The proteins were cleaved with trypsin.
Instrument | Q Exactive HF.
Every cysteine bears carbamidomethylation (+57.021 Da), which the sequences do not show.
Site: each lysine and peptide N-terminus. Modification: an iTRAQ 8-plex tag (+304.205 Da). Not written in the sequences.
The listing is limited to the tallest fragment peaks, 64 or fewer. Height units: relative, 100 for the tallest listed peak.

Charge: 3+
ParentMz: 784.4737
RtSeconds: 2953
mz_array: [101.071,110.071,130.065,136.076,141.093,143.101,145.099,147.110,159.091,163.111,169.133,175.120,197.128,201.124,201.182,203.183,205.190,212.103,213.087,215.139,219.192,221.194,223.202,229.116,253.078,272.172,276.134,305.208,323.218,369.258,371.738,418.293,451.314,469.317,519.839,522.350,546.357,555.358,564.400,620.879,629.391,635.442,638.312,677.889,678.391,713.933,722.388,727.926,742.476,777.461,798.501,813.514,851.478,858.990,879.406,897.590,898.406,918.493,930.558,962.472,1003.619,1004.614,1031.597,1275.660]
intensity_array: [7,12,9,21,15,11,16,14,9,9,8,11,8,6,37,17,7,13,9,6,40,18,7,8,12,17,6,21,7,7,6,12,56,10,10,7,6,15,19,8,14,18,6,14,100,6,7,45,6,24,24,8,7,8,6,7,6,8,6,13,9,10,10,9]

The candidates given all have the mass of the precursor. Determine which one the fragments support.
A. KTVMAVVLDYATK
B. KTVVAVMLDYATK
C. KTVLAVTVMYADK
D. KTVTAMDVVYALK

D. The matched b and y ions number 3 for A, 3 for B, 3 for C and 13 for D.

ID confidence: 99%
Marked peaks: 136.076 is immonium Y | 201.124 is int TV | 369.258 is b1++ | 451.314 is y1 | 469.317 is b3++ | 519.839 is b4++ | 546.357 is b5-H2O++ | 555.358 is b5++ | 564.400 is y2 | 620.879 is b6++ | 635.442 is y3 | 678.391 is b7++ | 727.926 is b8++ | 777.461 is b9++ | 798.501 is y4 | 858.990 is b10++